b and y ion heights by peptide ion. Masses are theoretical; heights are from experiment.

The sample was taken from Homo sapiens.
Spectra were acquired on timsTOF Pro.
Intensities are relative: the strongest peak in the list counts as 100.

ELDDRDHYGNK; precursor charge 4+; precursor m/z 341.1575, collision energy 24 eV
261.156 : 62 = y2
318.177 : 69 = y3
481.241 : 80 = y4
551.233 : 92 = b9^2
560.244 : 72 = y9^2
608.255 : 55 = b10^2
618.299 : 100 = y5
733.326 : 53 = y6
744.316 : 26 = b6

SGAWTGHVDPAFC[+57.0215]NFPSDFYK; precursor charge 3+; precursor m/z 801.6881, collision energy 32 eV
310.176 : 53 = y2
457.245 : 44 = y3
504.730 : 64 = b10^2
540.249 : 57 = b11^2
572.271 : 77 = y4
589.253 : 100 = y9^2
613.783 : 55 = b12^2
662.787 : 49 = y10^2
693.798 : 69 = b13^2
697.305 : 43 = b7
746.832 : 79 = y12^2
750.820 : 44 = b14^2
756.356 : 79 = y6
796.374 : 39 = b8
824.354 : 53 = b15^2
903.425 : 30 = y7
911.401 : 63 = b9
922.409 : 83 = y15^2
950.920 : 47 = y16^2
1017.468 : 31 = y8
1079.490 : 35 = b11
1130.002 : 39 = y19^2
1177.498 : 13 = y9
1386.590 : 38 = b13

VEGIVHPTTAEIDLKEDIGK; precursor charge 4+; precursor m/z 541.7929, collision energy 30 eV
229.118 : 44 = b2
317.218 : 55 = y3
432.245 : 26 = y4
459.251 : 100 = y8^2
561.288 : 46 = y5
689.383 : 36 = y6
765.406 : 35 = y14^2
802.467 : 53 = y7
833.936 : 40 = y15^2
917.494 : 5 = y8
1030.578 : 13 = y9
1134.579 : 27 = b11
1159.620 : 14 = y10

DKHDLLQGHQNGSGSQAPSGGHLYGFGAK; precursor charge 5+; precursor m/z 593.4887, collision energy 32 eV
275.171 : 49 = y3
361.695 : 48 = b6^2
422.240 : 40 = y4
446.737 : 44 = y8^2
479.261 : 41 = y5
496.215 : 74 = b4
547.275 : 55 = y11^2
595.801 : 100 = y12^2
609.299 : 30 = b5
631.320 : 51 = y13^2
642.325 : 47 = y6
643.815 : 55 = b11^2
715.842 : 47 = b13^2
722.383 : 17 = b6
744.353 : 52 = b14^2
755.409 : 49 = y7
787.869 : 51 = b15^2
850.442 : 28 = b7
851.898 : 36 = b16^2
887.417 : 57 = b17^2
1006.510 : 33 = y10
1044.522 : 18 = b9
1093.542 : 49 = y11

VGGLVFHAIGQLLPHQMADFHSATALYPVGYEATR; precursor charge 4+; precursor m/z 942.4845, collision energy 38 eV
327.203 : 100 = b4
426.271 : 85 = b5
446.730 : 77 = y8^2
476.246 : 48 = y4
696.331 : 46 = y6
710.398 : 32 = b7
770.443 : 78 = b15^2
781.436 : 31 = b8
795.400 : 54 = y7
891.944 : 43 = y16^2
892.452 : 94 = y8
993.025 : 46 = b19^2
1055.516 : 56 = y9
1066.559 : 38 = b20^2
1135.089 : 44 = b21^2
1231.582 : 36 = y22^2
1305.768 : 27 = b13

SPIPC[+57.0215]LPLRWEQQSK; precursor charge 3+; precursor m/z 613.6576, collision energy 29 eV
298.176 : 14 = b3
490.262 : 30 = y4
586.315 : 39 = y9^2
619.305 : 15 = y5
642.857 : 15 = y10^2
722.872 : 37 = y11^2
771.398 : 100 = y12^2
805.384 : 14 = y6
827.940 : 26 = y13^2
876.467 : 21 = y14^2
1171.622 : 8 = y9
1284.706 : 13 = y10

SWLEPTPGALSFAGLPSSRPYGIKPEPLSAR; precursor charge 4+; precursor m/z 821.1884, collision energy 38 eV
274.119 : 100 = b2
387.203 : 94 = b3
446.272 : 8 = y4
516.245 : 78 = b4
543.325 : 66 = y5
664.372 : 42 = y12^2
769.420 : 83 = y7
811.398 : 30 = b7
877.981 : 87 = y16^2
897.515 : 7 = y8
934.523 : 41 = y17^2
963.034 : 75 = y18^2
998.552 : 62 = y19^2
1072.087 : 43 = y20^2
1115.603 : 55 = y21^2
1172.145 : 49 = y22^2
1284.700 : 61 = y25^2

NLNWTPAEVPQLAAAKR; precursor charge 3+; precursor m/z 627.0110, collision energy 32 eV
342.177 : 100 = b3
427.764 : 42 = y8^2
445.288 : 22 = y4
516.325 : 44 = y5
625.864 : 39 = y12^2
629.304 : 55 = b5
629.409 : 32 = y6
676.388 : 51 = y13^2
757.468 : 88 = y7
769.428 : 51 = y14^2
826.449 : 60 = y15^2
854.521 : 13 = y8

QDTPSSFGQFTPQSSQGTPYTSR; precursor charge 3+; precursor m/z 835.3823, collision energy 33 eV
244.093 : 34 = b2
262.151 : 53 = y2
345.140 : 42 = b3
362.685 : 71 = y6^2
363.199 : 68 = y3
529.225 : 57 = b5
616.257 : 27 = b6
623.315 : 55 = y5
654.813 : 48 = y12^2
705.336 : 41 = y13^2
724.362 : 51 = y6
763.326 : 100 = b7
781.384 : 93 = y7
820.347 : 7 = b8
871.411 : 57 = y16^2
909.442 : 43 = y8
948.406 : 48 = b9
996.474 : 24 = y9
1083.506 : 43 = y10
1095.474 : 30 = b10
1196.522 : 24 = b11
1211.565 : 21 = y11
1293.575 : 25 = b12
1308.618 : 47 = y12
1508.665 : 26 = b14

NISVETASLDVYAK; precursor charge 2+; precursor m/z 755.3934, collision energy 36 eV
315.166 : 53 = b3
480.282 : 66 = y4
595.309 : 44 = y5
708.393 : 30 = y6
866.462 : 6 = y8
967.509 : 47 = y9
1096.552 : 100 = y10
1195.620 : 18 = y11
1282.652 : 32 = y12

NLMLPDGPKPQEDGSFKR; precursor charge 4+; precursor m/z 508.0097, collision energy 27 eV
303.214 : 50 = y2
359.175 : 52 = b3
532.262 : 60 = y9^2
537.314 : 77 = y4
594.336 : 63 = y5
596.309 : 54 = y10^2
673.347 : 81 = y12^2
709.363 : 41 = y6
730.860 : 100 = y13^2
779.386 : 83 = y14^2
838.405 : 42 = y7
838.413 : 73 = b8
1063.517 : 37 = y9

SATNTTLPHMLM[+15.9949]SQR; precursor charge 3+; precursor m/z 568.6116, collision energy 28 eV
374.167 : 90 = b4
390.210 : 56 = y3
459.718 : 57 = y7^2
508.244 : 98 = y8^2
564.786 : 39 = y9^2
650.329 : 48 = y5
665.834 : 100 = y11^2
773.379 : 46 = y13^2
781.370 : 38 = y6
923.458 : 52 = b9
1015.481 : 23 = y8

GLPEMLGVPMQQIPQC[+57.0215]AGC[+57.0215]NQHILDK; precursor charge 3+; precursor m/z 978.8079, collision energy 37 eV
375.224 : 52 = y3
397.208 : 66 = b4
488.308 : 22 = y4
528.249 : 74 = b5
641.333 : 76 = b6
698.354 : 11 = b7
753.425 : 55 = y6
770.853 : 76 = y13^2
797.423 : 41 = b8
894.475 : 17 = b9
1025.516 : 34 = b10
1069.501 : 100 = y18^2
1084.520 : 66 = y9
1119.035 : 45 = y19^2
1147.546 : 92 = y20^2
1204.088 : 69 = y21^2
1540.699 : 24 = y13